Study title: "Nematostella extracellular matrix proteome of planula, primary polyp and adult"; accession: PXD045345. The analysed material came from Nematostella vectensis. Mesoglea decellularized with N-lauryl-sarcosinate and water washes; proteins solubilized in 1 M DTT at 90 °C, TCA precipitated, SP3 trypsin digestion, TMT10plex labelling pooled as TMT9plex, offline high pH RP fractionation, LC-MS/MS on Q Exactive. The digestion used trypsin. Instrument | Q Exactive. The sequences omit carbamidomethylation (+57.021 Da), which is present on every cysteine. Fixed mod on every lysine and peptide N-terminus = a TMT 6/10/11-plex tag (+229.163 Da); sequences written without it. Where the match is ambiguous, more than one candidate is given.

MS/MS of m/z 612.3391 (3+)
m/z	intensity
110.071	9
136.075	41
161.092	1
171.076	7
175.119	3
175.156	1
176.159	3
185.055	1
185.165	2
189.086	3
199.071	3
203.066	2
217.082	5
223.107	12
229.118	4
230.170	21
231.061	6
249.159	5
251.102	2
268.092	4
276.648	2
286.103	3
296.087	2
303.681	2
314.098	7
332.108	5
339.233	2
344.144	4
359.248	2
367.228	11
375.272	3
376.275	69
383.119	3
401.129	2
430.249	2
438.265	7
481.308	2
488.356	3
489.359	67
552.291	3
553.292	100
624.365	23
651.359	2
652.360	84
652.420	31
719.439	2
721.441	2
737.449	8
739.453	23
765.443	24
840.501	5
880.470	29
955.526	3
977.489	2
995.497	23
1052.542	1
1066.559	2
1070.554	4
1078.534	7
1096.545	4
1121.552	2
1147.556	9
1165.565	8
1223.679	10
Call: HADVIDDTSYLK - firm, 99%
PTMs: only the fixed ones
Elemental formula: C76[13C]8H133N17[15N]2O26
Share of listed intensity explained: 90%
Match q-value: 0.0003
Species: Nematostella vectensis
Marked peaks:
| m/z | ion |
|---|---|
| 553.292 | b3 |
| 652.360 | b4 |
| 376.275 | y1 |
| 489.359 | y2 |
| 136.075 | imm. Y |
| 652.420 | y3 |
| 880.470 | b6 |
| 765.443 | b5 |
| 624.365 | a4 |
| 739.453 | y4 |
| 995.497 | b7 |
| 230.170 | intact tag |
| 223.107 | int(SY-CO) |
| 367.228 | b1 |
| 110.071 | imm. H |
| 737.449 | a5 |
| 1165.565 | b9-H2O |
| 171.076 | int(TS-H2O) |
| 1078.534 | b8-H2O |
| 438.265 | b2 |
| 314.098 | int(DDT-H2O) |
| 231.061 | int(DD) |
| 840.501 | y5 |
| 217.082 | int(DT) |
| 332.108 | int(DDT) |
| 1096.545 | b8 |
| 1070.554 | y7 |
| 229.118 | int(ID) |
| 344.144 | int(IDD) |
| 199.071 | int(DT-H2O) |
| 189.086 | int(TS) |
| 955.526 | y6 |
| 251.102 | int(SY) |
| 203.066 | int(DD-CO) |
| 339.233 | a1 |
| 359.248 | y1-NH3 |
| 977.489 | b7-H2O |
| 721.441 | y4-H2O |
| 1052.542 | y7-H2O |
| 161.092 | int(TS-CO) |